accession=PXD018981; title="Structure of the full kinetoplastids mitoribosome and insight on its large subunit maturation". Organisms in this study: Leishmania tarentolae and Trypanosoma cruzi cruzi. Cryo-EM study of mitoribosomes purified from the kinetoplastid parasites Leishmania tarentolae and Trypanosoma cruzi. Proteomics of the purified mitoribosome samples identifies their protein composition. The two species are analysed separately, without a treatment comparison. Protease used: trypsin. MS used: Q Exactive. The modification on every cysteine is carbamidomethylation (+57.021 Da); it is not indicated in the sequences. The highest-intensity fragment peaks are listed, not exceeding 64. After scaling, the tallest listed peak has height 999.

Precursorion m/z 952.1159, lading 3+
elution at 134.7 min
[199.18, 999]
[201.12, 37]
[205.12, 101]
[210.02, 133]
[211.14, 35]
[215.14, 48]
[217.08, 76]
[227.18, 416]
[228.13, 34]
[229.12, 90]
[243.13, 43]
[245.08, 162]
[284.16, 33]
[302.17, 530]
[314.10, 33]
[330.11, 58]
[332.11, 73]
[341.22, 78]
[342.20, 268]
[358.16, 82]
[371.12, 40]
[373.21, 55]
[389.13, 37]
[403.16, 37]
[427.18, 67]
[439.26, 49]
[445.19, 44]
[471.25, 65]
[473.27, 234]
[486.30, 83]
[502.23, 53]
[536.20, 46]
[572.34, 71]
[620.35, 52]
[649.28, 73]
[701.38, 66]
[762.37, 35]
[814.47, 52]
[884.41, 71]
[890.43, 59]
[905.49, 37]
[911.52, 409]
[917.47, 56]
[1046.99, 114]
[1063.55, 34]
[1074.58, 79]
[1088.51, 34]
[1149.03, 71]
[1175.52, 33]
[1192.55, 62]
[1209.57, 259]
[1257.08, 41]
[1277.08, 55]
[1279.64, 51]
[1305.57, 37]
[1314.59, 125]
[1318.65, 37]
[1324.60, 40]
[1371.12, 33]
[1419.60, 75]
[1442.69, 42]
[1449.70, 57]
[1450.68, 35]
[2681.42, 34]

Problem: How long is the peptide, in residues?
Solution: The peptide is 25 residues long.

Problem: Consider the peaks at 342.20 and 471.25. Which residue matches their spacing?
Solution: The difference is 129.05, which corresponds to glutamate (E), residue mass 129.04.

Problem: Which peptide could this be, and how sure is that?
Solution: ILDESGFPTDARVEDYERWMAAPSV
Certainty: confident

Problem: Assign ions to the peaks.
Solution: 199.18 -> a2 | 201.12 -> internal-LD-28 | 205.12 -> y2 | 217.08 -> internal-ES | 227.18 -> b2 | 229.12 -> internal-LD | 245.08 -> internal-DE | 284.16 -> y3-18 | 302.17 -> y3 | 314.10 -> internal-DES-18 | 332.11 -> internal-DES | 342.20 -> b3 | 358.16 -> internal-LDE | 373.21 -> y4 | 389.13 -> internal-DESG | 445.19 -> internal-LDES | 471.25 -> b4 | 762.37 -> b7 | 890.43 -> y15^2 | 917.47 -> y8 | 1046.99 -> y18^2 | 1149.03 -> y20^2 | 1192.55 -> y21^2 | 1209.57 -> y10 | 1257.08 -> y22^2 | 1277.08 -> b22^2 | 1314.59 -> y23^2 | 1324.60 -> y11 | 1371.12 -> y24^2

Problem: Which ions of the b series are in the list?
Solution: b2, b3, b4, b7 and b22.